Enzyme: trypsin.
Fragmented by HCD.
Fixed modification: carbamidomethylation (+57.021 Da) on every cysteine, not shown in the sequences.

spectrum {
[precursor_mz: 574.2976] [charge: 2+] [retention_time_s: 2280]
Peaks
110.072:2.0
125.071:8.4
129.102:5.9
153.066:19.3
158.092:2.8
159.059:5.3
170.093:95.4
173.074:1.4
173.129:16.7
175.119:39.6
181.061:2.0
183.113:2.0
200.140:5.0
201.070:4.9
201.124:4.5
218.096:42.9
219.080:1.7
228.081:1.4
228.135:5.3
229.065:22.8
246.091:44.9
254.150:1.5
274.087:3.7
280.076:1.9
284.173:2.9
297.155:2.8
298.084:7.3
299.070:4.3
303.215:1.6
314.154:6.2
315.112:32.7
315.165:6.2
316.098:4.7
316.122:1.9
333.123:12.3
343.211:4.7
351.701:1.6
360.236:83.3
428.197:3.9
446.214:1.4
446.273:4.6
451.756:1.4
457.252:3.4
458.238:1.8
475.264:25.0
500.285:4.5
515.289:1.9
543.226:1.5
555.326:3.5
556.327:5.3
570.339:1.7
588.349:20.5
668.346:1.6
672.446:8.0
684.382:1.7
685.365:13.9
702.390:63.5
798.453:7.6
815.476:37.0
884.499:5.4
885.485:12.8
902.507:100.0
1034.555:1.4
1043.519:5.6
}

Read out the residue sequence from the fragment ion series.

The precursor, m/z 574.2976 with charge state 2+, has neutral mass 1146.581 Da.

Reading the y ions from the C-terminus, with water plus a proton (19.018) as the start:
y1 175.119: +156.101 = R
y2 303.215: +128.096 = K
y3 360.236: +57.021 = G
y4 475.264: +115.028 = D
y5 588.349: +113.085 = L/I
y6 702.390: +114.041 = N
y7 815.476: +113.086 = L/I
y8 902.507: +87.031 = S
Intact peptide (MH+) less the final y ion: 245.08 = a gap (could be M + N, in either order)

From the N-terminus, the b series, with one proton (1.007) as its origin:
b2 246.091: +245.084 = a gap (could be M + N, in either order)
b3 333.123: +87.032 = S

So far the sequence reads (245.084 Da)SLNLDGKR, with masses in place of the unread parts. Mass does not tell L from I, so L stands for either.

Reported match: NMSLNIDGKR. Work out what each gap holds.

NM accounts for the 245.084 gap (calc. 245.083).
Peptide mass: 1146.582 Da (calculated).

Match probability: 0.99
Peak identities: 158.09 y1-NH3 | 173.13 internal SL-CO | 175.12 y1 | 183.11 internal SL-H2O | 200.14 internal LN-CO | 201.07 internal MS-H2O | 201.12 internal SL | 218.10 a2 | 219.08 internal MS | 228.08 b2-H2O | 228.14 internal LN | 229.07 b2-NH3 | 246.09 b2 | 297.16 internal SLN-H2O | 303.22 y2 | 315.11 b3-H2O | 315.17 internal SLN | 316.10 b3-NH3 | 333.12 b3 | 343.21 y3-NH3 | 351.70 y6++ | 360.24 y3 | 428.20 b4-H2O | 451.76 y8++ | 457.25 y4-H2O | 458.24 y4-NH3 | 475.26 y4 | 543.23 b5-NH3 | 570.34 y5-H2O | 588.35 y5 | 684.38 y6-H2O | 685.37 y6-NH3 | 702.39 y6 | 798.45 y7-NH3 | 815.48 y7 | 884.50 y8-H2O | 885.49 y8-NH3 | 902.51 y8